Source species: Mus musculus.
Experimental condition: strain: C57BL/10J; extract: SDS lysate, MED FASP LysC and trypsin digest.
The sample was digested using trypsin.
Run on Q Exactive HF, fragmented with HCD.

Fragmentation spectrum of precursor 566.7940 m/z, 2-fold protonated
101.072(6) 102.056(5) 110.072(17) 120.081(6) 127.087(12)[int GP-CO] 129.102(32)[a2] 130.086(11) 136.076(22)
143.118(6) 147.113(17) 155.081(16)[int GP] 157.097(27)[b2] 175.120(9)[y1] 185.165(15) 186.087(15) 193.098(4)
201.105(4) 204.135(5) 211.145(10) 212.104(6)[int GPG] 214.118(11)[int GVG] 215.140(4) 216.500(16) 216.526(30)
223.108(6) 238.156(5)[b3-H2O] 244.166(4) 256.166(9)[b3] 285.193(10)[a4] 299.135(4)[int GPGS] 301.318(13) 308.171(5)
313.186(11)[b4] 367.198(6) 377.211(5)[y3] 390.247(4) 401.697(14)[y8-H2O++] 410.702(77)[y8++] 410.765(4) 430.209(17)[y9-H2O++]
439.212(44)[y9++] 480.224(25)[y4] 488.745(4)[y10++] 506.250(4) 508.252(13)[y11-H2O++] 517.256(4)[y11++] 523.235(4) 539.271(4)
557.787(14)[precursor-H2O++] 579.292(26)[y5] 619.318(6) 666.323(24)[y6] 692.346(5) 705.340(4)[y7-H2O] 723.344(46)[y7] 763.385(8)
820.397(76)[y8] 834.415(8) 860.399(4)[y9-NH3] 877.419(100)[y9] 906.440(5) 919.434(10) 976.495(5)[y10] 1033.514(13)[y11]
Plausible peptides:
* VGVGPGSVCTTR, 0.99
Modified residues: none; Precursor error: +2.5 ppm; Cleavages seen: 10 of 11; Protein match: GMP reductase 1 (Gmpr, Q9DCZ1); Position in protein: 178-189; Observed mass: 1131.573 Da; Order not fixed by the main ion series: none